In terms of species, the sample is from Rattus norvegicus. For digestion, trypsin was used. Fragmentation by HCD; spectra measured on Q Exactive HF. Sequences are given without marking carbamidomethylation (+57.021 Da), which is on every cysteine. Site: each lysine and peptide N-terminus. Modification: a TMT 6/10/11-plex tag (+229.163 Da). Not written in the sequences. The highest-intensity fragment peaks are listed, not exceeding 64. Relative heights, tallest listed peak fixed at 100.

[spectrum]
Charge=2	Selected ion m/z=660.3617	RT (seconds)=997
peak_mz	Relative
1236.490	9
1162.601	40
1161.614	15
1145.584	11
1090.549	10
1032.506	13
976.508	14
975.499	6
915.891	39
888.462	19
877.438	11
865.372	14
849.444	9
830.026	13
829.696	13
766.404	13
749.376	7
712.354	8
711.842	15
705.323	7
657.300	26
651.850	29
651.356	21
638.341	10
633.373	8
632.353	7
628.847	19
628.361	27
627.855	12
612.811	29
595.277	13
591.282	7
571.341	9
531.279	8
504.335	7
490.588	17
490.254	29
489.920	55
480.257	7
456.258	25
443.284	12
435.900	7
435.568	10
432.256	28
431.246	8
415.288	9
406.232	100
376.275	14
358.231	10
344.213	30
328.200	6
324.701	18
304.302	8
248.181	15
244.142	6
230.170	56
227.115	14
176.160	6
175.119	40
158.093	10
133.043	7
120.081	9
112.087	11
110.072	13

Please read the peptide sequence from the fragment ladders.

Precursor neutral mass is 1318.709 Da (m/z 660.3617, charge state 2+).

y series read C-terminus first; origin at water plus a proton (19.018):
y1 175.119: +156.101 = R
y? 432.256: +257.137 = a gap that fits R + T (order open)
y? 749.376: +317.120 = a gap that fits M + W (order open)
y? 877.438: +128.062 = Q
y? 976.508: +99.070 = V
Interval from the last y ion to the full peptide (MH+): 343.21 = N with the terminal +229.16

b series, reading in from the N-terminus, initial value a proton (1.007):
b1 344.213: +343.206 = N with the terminal +229.16
b2 443.284: +99.071 = V
b3 571.341: +128.057 = Q
b? 888.462: +317.121 = a gap that fits M + W (order open)
b? 975.499: +87.037 = S
b? 1032.506: +57.007 = G
Gap between the last b ion and the whole peptide (MH+, less water): 269.20 = a gap that fits L/I + R (order open)

From b 1032.506, y 175.119 and the neutral mass: 113.10 = L/I

Combined: NVQ[317.121 Da]SGLR. These steps give only the mass of each gap. L = Leu or Ile.

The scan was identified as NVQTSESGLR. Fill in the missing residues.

Gap 317.121 -> TSE (317.122)
Calculated mass 1318.704 Da; observed 1318.709 Da.

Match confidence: confident
Matched peaks:
tag ion: 230.170
y1+: 175.119
b1+: 344.213
p-NH3++: 651.850
y4+: 432.256
p-H2O++: 651.356
b6+: 888.462
y9+: 976.508
b8+: 1032.506
b2+: 443.284
y8+: 877.438
imm R-NH3: 112.087
y1-NH3+: 158.093
a2+: 415.288
b3+: 571.341
y7+: 749.376
b7+: 975.499
y3-NH3+: 328.200